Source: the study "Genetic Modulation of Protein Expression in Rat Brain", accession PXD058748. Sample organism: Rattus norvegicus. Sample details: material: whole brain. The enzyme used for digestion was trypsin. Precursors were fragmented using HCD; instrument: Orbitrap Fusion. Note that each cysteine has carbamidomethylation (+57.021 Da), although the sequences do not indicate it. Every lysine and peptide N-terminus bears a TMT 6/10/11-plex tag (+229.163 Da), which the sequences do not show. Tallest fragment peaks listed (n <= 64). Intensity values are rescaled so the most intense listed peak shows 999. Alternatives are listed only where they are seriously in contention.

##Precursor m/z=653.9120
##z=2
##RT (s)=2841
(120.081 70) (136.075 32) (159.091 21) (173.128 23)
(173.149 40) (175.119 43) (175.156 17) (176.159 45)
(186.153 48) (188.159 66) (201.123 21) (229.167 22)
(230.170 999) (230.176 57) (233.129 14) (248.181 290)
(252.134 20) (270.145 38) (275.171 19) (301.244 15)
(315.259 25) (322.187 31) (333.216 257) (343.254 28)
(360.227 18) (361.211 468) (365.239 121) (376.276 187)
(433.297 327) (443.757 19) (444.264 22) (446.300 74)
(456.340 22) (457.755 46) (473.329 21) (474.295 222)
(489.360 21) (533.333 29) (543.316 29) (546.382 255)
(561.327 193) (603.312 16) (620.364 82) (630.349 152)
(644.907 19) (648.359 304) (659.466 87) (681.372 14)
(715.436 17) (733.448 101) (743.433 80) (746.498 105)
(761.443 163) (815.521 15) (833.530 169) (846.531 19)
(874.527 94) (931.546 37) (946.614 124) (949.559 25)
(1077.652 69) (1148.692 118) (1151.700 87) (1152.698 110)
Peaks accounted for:
- y1 +K, 376.28
- y2 +G, 433.30
- y3 +L, 546.38
- y4 +I, 659.47
- y5 +S, 746.50
- y6 +S, 833.53
- y7 +L, 946.61
- b1 +M, 361.21
- b2 +L, 474.30
- b3 +S, 561.33
- b4 +S, 648.36
- b5 +I, 761.44
- b6 +L, 874.53
- b7 +G, 931.55
- y5-NH3²⁺, 365.24
- y6-H2O, 815.52
- b3-H2O, 543.32
- b4-H2O, 630.35
- b5-H2O, 743.43
- a1, 333.22
- a2, 446.30
- a3, 533.33
- a4, 620.36
- a5, 733.45
- a6, 846.53
- parent-H2O²⁺, 644.91
- int(LS-CO), 173.13
- int(LS), 201.12
- intact tag, 230.17
Likeliest peptide: MLSSILGK
Estimated confidence: 99%
Alternative assignments: none in contention
Modified residues: only the fixed ones | Precursor error: -0.1 ppm | Explained intensity: 75% | Bonds covered: 7 of 7 | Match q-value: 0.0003